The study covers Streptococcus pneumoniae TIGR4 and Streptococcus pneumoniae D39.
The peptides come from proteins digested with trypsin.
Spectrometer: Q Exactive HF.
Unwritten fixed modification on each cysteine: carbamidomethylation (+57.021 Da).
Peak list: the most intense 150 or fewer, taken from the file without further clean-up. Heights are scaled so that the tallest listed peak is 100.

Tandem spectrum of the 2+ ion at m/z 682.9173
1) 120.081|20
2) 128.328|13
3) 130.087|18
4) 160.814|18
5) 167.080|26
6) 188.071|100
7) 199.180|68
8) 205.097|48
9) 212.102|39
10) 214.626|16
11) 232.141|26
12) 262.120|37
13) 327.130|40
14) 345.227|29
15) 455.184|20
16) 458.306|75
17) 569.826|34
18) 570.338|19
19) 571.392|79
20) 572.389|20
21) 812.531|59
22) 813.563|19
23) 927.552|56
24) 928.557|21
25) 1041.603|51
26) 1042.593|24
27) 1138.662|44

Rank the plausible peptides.
  LLPNDQLILLGR, secure, 99%

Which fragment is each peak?
571.39 y5, 458.31 y4, 199.18 a2, 812.53 y7, 927.55 y8, 1041.60 y9, 1138.66 y10, 327.13 int(PND), 212.10 int(PN), 569.83 y10^2+, 345.23 y3, 232.14 y2, 928.56 y8 iso1, 455.18 int(PNDQ)

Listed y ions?
y2, y3, y4, y5, y7, y8, y9 and y10.

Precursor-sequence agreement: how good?
A theoretical m/z of 682.9166 puts the error at +1.0 ppm.